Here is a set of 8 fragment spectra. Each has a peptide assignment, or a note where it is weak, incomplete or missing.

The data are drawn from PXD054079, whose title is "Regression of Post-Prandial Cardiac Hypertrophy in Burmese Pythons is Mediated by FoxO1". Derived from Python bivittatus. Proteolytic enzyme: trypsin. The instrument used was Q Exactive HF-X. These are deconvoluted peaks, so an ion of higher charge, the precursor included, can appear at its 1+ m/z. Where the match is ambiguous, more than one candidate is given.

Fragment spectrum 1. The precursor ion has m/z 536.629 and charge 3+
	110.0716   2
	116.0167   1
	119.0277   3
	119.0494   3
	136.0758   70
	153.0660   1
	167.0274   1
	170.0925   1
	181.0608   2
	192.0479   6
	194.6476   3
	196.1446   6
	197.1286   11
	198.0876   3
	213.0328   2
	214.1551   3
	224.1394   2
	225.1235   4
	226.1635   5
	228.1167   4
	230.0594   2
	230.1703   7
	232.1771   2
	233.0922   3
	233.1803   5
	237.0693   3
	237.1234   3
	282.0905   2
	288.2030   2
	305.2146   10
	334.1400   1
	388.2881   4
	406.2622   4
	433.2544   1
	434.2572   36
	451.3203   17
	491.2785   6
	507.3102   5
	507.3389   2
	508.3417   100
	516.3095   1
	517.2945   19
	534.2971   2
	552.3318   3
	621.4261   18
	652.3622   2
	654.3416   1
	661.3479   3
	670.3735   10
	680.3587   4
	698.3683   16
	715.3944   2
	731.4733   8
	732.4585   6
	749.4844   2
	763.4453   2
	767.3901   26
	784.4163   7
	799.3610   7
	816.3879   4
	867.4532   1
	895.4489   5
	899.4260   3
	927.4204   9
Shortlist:
#1 [TMTpro]-ETYC[Carbamidomethyl]QLGK[TMTpro] at M+1 (very high, 98%)
Chemical formula: C58[13C]14H117N13[15N]4O21S; Matched intensity: 65%; Source protein: Myosin regulatory light chain 2, atrial isoform (MYL7, A0A9F2N141); Protein's organism: Python bivittatus; Neutral mass: 1606.865 Da (M+1 peak)
Ion assignments:
* 136.0758 = immonium Y
* 226.1635 = y1²⁺
* 305.2146 = cleaved tag
* 406.2622 = a1
* 434.2572 = b1
* 451.3203 = y1
* 507.3102 = a2
* 508.3417 = y2
* 517.2945 = b2-H2O
* 621.4261 = y3
* 670.3735 = a3
* 680.3587 = b3-H2O
* 698.3683 = b3
* 731.4733 = y4-H2O
* 732.4585 = y4-NH3
* 749.4844 = y4

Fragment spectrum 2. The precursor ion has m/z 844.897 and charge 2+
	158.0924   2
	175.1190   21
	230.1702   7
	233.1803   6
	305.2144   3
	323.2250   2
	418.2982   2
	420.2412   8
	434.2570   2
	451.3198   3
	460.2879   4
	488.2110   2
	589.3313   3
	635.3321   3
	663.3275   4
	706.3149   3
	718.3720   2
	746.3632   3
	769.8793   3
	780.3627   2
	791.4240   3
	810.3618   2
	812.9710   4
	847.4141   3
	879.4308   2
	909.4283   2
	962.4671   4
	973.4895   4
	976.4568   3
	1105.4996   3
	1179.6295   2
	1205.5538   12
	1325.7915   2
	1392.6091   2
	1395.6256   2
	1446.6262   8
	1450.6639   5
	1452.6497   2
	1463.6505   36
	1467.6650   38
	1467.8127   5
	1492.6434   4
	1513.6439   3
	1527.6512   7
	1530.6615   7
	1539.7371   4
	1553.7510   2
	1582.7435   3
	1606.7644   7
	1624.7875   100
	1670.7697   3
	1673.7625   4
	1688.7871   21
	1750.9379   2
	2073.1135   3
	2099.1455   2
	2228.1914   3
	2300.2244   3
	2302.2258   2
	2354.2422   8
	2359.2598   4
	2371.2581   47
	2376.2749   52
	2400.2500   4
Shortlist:
#1 [TMTpro]-N[Deamidated]NEM[Oxidation]VQFNTDR (moderate, 65%)
Neutral mass: 1687.779 Da
Ion assignments:
* 158.0924 = y1-NH3
* 175.1190 = y1
* 305.2144 = cleaved tag
* 420.2412 = b1
* 488.2110 = y4-NH3
* 635.3321 = a3
* 663.3275 = b3
* 746.3632 = b4-CH4SO
* 780.3627 = y6
* 810.3618 = b4
* 879.4308 = y7
* 909.4283 = b5
* 962.4671 = y8-CH4SO
* 973.4895 = b6-CH4SO
* 1205.5538 = y10-CH4SO
* 1688.7871 = precursor

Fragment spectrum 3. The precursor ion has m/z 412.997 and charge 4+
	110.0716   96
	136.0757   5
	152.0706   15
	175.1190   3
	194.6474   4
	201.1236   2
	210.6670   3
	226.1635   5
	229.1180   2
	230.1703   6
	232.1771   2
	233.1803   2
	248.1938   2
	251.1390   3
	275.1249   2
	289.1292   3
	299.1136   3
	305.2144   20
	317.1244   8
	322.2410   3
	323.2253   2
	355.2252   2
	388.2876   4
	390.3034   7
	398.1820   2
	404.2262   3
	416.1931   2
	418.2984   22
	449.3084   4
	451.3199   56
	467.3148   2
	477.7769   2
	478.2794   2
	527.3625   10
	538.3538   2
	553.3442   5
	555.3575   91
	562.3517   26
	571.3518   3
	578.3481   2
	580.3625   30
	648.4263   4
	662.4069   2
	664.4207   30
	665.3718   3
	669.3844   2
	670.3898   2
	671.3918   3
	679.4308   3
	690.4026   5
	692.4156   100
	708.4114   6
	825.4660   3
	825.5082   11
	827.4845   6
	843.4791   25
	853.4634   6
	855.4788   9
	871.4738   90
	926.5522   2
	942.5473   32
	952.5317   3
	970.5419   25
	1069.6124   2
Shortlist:
#1 [TMTpro]-IHH[Oxidation]YVVEK[TMTpro] (low, 55%)
#2 [TMTpro]-IH[Oxidation]HYVVEK[TMTpro] (very low, 15%)
Too few site-determining ions to place the modification firmly.
Neutral mass: 1647.959 Da
Ion assignments, taking the likeliest candidate:
* 110.0716 = immonium H
* 136.0757 = immonium Y
* 201.1236 = int. VE-CO
* 226.1635 = y1²⁺
* 229.1180 = int. VE
* 289.1292 = int. H[Oxidation]Y-CO
* 305.2144 = cleaved tag
* 317.1244 = int. H[Oxidation]Y
* 390.3034 = a1
* 416.1931 = int. H[Oxidation]YV
* 418.2984 = b1
* 451.3199 = y1
* 527.3625 = a2
* 555.3575 = b2
* 562.3517 = y2-H2O
* 580.3625 = y2
* 662.4069 = y3-NH3
* 679.4308 = y3
* 690.4026 = b3-H2O
* 708.4114 = b3
* 843.4791 = a4
* 853.4634 = b4-H2O
* 871.4738 = b4
* 942.5473 = a5
* 952.5317 = b5-H2O
* 970.5419 = b5
* 1069.6124 = b6

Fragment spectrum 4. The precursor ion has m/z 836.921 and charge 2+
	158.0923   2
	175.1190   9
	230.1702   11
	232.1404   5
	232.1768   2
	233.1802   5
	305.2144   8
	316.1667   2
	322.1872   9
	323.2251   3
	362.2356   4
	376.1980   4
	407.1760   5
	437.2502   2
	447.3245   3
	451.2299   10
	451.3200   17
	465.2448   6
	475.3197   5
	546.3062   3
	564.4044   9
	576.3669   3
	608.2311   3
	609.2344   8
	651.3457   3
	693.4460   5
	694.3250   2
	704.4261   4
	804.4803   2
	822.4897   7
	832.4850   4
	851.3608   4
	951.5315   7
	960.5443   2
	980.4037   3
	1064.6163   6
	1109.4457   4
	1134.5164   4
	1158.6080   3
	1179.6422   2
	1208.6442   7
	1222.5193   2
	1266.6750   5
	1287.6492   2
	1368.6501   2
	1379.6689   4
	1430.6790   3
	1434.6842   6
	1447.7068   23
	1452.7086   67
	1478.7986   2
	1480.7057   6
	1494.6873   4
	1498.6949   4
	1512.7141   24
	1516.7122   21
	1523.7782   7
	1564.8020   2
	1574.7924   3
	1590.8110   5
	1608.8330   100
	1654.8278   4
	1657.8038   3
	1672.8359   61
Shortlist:
#1 [TMTpro]-GITQQQM[Oxidation]N[Deamidated]EFR (moderate, 80%)
#2 [TMTpro]-GITQQQM[Oxidation]NEFR at M+1 (very low, 5%)
Deamidation and a 13C precursor both add about 1 Da.
Source protein: Alpha-actinin-2 (LOC103049266, A0A9F2WJN7); Protein's organism: Python bivittatus; Neutral mass: 1671.827 Da
Ion assignments, taking the likeliest candidate:
* 158.0923 = y1-NH3
* 175.1190 = y1
* 305.2144 = cleaved tag
* 322.1872 = y2
* 362.2356 = b1
* 447.3245 = a2
* 451.2299 = y3
* 475.3197 = b2
* 576.3669 = b3
* 704.4261 = b4
* 832.4850 = b5
* 960.5443 = b6
* 1134.5164 = y9-CH4SO
* 1158.6080 = b8-CH4SO
* 1287.6492 = b9-CH4SO
* 1480.7057 = b10-H2O
* 1672.8359 = precursor

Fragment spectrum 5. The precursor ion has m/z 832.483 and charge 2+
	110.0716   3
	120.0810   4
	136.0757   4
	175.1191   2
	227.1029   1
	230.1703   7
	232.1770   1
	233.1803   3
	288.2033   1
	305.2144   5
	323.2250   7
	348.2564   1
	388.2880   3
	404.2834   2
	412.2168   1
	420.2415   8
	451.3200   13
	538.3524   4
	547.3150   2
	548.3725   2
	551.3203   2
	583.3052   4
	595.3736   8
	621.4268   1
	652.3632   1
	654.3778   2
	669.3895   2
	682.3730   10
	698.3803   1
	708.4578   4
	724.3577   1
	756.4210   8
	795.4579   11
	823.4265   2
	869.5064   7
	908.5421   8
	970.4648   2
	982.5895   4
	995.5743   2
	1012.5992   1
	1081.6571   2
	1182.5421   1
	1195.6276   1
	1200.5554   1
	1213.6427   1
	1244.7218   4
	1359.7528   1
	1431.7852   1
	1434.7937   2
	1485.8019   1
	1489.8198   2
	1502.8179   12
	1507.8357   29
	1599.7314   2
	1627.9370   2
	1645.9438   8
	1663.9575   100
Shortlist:
#1 [TMTpro]-DYVIISW[Dioxidation]K[TMTpro] (high, 90%)
Chemical formula: C66[13C]14H124N12[15N]4O21; Matched intensity: 60%; Source protein: Myomesin-1-like (LOC103061972, A0A9F2QWU4); Protein's organism: Python bivittatus; Neutral mass: 1662.951 Da
Ion assignments:
* 136.0757 = immonium Y
* 305.2144 = cleaved tag
* 420.2415 = b1
* 451.3200 = y1
* 583.3052 = b2
* 652.3632 = y2-NH3
* 654.3778 = a3
* 669.3895 = y2
* 682.3730 = b3
* 756.4210 = y3
* 795.4579 = b4
* 869.5064 = y4
* 908.5421 = b5
* 982.5895 = y5
* 995.5743 = b6
* 1081.6571 = y6
* 1195.6276 = b7-H2O
* 1213.6427 = b7
* 1244.7218 = y7
* 1663.9575 = precursor

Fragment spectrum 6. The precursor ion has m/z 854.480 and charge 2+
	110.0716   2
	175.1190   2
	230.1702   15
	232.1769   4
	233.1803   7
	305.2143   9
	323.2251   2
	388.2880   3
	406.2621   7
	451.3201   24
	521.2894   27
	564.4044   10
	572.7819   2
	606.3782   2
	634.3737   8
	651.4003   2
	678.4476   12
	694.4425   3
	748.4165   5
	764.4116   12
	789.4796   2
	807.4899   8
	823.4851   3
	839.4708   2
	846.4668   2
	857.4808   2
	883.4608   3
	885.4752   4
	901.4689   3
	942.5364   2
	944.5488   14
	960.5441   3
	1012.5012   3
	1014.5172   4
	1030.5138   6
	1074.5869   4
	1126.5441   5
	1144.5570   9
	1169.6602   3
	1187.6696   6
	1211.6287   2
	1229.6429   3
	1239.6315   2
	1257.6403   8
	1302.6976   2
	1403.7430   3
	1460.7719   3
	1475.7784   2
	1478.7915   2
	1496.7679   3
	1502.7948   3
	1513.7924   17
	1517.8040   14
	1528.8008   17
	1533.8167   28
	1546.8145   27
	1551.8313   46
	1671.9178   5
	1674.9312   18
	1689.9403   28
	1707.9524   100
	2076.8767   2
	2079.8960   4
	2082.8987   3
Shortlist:
#1 [TMTpro]-TDLNH[Oxidation]ENLK[TMTpro] (moderate, 75%)
Neutral mass: 1706.945 Da
Ion assignments:
* 110.0716 = immonium H
* 305.2143 = cleaved tag
* 406.2621 = b1
* 451.3201 = y1
* 521.2894 = b2
* 564.4044 = y2
* 572.7819 = b7²⁺
* 606.3782 = a3
* 634.3737 = b3
* 678.4476 = y3
* 748.4165 = b4
* 789.4796 = y4-H2O
* 807.4899 = y4
* 883.4608 = b5-H2O
* 901.4689 = b5
* 942.5364 = y5-H2O
* 960.5441 = y5
* 1012.5012 = b6-H2O
* 1030.5138 = b6
* 1074.5869 = y6
* 1126.5441 = b7-H2O
* 1144.5570 = b7
* 1169.6602 = y7-H2O
* 1187.6696 = y7
* 1229.6429 = a8
* 1239.6315 = b8-H2O
* 1257.6403 = b8
* 1302.6976 = y8
* 1707.9524 = precursor

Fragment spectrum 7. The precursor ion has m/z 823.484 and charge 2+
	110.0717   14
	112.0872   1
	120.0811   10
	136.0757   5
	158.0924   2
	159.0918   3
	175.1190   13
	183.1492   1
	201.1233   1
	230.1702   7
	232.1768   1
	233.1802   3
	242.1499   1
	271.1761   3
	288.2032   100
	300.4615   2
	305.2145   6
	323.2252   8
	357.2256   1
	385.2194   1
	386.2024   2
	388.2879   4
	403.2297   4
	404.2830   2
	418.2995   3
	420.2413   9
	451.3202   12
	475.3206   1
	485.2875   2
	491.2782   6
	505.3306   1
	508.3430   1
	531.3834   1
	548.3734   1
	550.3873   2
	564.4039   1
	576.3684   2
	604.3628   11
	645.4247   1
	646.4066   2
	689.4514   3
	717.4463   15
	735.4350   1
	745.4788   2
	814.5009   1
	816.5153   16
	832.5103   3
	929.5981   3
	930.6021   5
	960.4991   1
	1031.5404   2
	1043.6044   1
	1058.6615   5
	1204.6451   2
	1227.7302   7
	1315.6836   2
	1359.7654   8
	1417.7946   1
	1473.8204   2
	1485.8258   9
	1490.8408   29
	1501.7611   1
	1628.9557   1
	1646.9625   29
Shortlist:
#1 [TMTpro]-DALLVIQWN[Deamidated]IR (very high, 99%)
Chemical formula: C70[13C]7H125N17[15N]2O20; Matched intensity: 50%; Source protein: Myosin heavy chain, cardiac muscle isoform isoform X3 (LOC103050634, A0A9F2QWV4); Protein's organism: Python bivittatus; Neutral mass: 1644.953 Da
Ion assignments:
* 112.0872 = immonium R-NH3
* 158.0924 = y1-NH3
* 159.0918 = immonium W
* 175.1190 = y1
* 242.1499 = int. IQ
* 271.1761 = y2-NH3
* 288.2032 = y2
* 305.2145 = cleaved tag
* 385.2194 = y3-H2O
* 386.2024 = y3-NH3
* 403.2297 = y3
* 420.2413 = b1
* 491.2782 = b2
* 576.3684 = a3
* 604.3628 = b3
* 689.4514 = a4
* 717.4463 = b4
* 816.5153 = b5
* 929.5981 = b6

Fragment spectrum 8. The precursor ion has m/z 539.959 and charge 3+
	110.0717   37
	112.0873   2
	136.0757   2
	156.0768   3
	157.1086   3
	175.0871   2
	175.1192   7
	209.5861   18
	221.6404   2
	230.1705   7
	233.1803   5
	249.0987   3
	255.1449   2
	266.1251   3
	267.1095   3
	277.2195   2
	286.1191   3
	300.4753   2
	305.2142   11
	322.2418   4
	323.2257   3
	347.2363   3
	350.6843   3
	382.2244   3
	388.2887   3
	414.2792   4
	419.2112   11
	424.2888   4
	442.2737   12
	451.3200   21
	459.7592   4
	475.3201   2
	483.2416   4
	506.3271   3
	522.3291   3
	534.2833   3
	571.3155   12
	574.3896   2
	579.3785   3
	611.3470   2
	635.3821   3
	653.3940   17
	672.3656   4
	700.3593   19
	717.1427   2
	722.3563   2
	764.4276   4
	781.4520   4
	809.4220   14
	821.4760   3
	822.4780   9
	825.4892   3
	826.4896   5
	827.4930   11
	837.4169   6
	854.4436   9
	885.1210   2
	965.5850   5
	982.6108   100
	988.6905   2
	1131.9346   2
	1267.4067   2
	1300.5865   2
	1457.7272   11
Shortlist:
#1 [TMTpro]-HEEHQW[Oxidation]K[TMTpro] (high, 90%)
Chemical formula: C60[13C]14H110N16[15N]4O20; Matched intensity: 42%; Source protein: NADH dehydrogenase [ubiquinone] 1 beta subcomplex subunit 7 (NDUFB7, A0A9F2W920); Protein's organism: Python bivittatus; Neutral mass: 1616.855 Da
Ion assignments:
* 110.0717 = immonium H
* 221.6404 = b1²⁺
* 305.2142 = cleaved tag
* 350.6843 = b3²⁺
* 414.2792 = a1
* 419.2112 = b4²⁺
* 442.2737 = b1
* 451.3200 = y1
* 459.7592 = y4²⁺
* 483.2416 = b5²⁺
* 534.2833 = precursor-NH3³⁺
* 571.3155 = b2
* 635.3821 = y2-H2O
* 653.3940 = y2
* 672.3656 = a3
* 700.3593 = b3
* 764.4276 = y3-NH3
* 781.4520 = y3
* 809.4220 = a4
* 837.4169 = b4